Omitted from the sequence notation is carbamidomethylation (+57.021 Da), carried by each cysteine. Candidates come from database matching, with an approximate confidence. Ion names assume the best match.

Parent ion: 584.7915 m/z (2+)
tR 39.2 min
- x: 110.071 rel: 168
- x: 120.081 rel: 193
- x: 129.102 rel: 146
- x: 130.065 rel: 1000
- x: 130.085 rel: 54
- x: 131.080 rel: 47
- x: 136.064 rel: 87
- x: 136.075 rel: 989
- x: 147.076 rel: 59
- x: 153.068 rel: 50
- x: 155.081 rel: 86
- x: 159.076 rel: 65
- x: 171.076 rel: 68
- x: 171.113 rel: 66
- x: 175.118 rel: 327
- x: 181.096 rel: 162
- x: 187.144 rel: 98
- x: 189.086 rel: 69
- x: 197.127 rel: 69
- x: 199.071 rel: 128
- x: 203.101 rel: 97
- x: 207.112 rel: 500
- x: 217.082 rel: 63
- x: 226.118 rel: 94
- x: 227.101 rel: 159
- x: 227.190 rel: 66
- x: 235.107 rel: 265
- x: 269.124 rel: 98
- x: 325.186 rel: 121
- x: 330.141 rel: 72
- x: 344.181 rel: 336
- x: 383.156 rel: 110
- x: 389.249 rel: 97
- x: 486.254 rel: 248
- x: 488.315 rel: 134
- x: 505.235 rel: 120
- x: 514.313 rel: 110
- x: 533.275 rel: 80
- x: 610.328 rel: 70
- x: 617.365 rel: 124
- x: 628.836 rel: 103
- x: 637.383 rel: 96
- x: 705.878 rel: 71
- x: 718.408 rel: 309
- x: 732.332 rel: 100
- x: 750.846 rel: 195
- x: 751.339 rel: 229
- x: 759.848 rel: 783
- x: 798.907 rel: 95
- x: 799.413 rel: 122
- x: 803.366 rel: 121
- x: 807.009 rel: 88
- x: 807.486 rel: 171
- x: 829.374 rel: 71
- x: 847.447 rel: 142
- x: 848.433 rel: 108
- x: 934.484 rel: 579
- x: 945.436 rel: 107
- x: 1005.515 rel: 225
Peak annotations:
- 175.12: y1
- 389.25: y3
- 488.32: y4
- 617.37: y5
- 718.41: y6
- 847.45: y7
- 934.48: y8
- 1005.52: y9
- 235.11: b2
- 207.11: a2
- 136.08: imm. Y
Proposed peptide: YASETEVITR
Est. probability: 90%
Chemical formula: C50H81N13O19 | Calculated mass: 1167.5772 Da | Explained intensity: 35% | Cleavages seen: 8 of 9 | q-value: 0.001 | Precursor neutral mass: 1167.568 Da | Order not fixed by the main ion series: I8-T9

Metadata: The sample was obtained from Arabidopsis thaliana. The digesting enzyme was trypsin. The peptide ions were fragmented by HCD; the mass spectrometer was Orbitrap Fusion Lumos.